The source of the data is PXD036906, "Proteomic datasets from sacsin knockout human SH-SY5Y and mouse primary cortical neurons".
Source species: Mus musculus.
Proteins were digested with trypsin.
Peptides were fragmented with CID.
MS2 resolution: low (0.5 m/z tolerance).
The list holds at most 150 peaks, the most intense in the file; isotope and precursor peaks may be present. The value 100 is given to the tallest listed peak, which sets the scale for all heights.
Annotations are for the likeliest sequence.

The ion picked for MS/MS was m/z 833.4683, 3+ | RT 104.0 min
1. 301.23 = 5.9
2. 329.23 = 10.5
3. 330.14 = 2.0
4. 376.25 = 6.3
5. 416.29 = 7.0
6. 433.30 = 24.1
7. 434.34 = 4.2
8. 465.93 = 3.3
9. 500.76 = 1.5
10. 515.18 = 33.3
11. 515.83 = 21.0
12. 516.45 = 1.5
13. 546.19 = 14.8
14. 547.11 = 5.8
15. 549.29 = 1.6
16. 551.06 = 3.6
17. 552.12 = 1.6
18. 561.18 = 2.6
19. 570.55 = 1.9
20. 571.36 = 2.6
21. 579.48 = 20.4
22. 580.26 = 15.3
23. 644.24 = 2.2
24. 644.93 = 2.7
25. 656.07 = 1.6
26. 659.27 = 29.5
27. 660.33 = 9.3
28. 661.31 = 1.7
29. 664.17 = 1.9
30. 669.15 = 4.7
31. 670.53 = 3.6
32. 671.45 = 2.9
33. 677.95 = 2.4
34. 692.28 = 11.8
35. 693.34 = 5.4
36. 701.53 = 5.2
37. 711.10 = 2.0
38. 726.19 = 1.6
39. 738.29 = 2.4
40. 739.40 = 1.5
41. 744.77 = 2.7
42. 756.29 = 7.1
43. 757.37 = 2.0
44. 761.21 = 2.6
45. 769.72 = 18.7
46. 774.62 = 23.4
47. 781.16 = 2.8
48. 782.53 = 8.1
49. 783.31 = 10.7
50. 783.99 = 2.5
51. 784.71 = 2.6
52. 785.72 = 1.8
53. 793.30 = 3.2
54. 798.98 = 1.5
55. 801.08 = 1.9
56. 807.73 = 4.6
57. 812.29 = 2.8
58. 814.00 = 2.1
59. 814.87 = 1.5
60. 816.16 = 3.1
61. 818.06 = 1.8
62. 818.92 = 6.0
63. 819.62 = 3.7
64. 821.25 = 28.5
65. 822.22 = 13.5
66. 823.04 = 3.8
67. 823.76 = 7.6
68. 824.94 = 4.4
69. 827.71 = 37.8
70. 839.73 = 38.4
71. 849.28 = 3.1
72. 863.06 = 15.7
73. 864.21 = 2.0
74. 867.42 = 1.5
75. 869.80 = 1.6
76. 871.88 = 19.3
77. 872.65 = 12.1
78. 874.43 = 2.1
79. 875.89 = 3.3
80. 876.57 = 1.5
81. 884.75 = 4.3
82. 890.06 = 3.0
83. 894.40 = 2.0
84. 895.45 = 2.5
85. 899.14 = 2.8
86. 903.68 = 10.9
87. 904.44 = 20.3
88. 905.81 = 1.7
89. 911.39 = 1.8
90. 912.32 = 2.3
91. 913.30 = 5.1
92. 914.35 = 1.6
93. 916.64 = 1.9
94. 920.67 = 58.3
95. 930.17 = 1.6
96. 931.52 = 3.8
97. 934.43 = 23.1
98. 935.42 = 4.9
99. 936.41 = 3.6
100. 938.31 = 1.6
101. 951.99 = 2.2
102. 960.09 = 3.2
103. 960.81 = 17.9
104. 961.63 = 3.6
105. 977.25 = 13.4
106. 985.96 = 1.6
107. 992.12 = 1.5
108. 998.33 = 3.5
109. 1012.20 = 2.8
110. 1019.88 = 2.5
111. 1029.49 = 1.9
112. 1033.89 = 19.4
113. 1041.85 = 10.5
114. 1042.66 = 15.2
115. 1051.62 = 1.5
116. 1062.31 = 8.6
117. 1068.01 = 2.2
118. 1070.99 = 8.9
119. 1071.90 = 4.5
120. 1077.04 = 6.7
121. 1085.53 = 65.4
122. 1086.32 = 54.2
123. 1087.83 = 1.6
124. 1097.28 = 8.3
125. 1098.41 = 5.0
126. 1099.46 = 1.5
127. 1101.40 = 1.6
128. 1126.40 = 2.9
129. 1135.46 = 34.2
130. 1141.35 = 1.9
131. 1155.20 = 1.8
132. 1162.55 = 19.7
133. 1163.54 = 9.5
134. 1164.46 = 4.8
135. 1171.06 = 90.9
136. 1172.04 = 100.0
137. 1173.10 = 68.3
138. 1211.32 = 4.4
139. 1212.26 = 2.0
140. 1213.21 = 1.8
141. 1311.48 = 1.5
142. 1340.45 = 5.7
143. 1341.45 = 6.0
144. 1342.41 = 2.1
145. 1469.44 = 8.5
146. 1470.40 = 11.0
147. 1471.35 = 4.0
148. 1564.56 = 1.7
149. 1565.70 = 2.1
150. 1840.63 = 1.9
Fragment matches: y1 (376.25), y2 (433.30), y3 (546.19), y4 (659.27), y7++ (515.18), y9++ (644.24), y10++ (701.53), y11++ (783.31), y12++ (839.73), y13++ (904.44), y14++ (960.81), y15++ (1041.85), y16++ (1085.53), b1 (329.23), b3 (579.48), b4 (692.28), b5 (821.25), b6 (934.43), b10 (1469.44), b12++ (863.06), b13++ (920.67), b14++ (977.25), b15++ (1033.89), b16++ (1062.31), b3-H2O (561.18), a1 (301.23), precursor-H2O+++ (827.71), y2 M+1 (434.34), y3 M+1 (547.11), y4 M+1 (660.33), b4 M+1 (693.34), b5 M+1 (822.22), b6 M+1 (935.42)
Candidate sequences:
* (+229.16)-VSYLEIYNEEVRDLLGK(+229.16) (very high)
Mods: a TMT 6/10/11-plex tag on the N-terminus and a TMT 6/10/11-plex tag on K17; Molecular formula: C108[13C]8H186N24[15N]2O34; Theoretical neutral mass: 2497.3834 Da; Bonds covered: 14 of 16; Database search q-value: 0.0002; Neutral mass: 2497.383 Da; Order taken from the database: V11-R12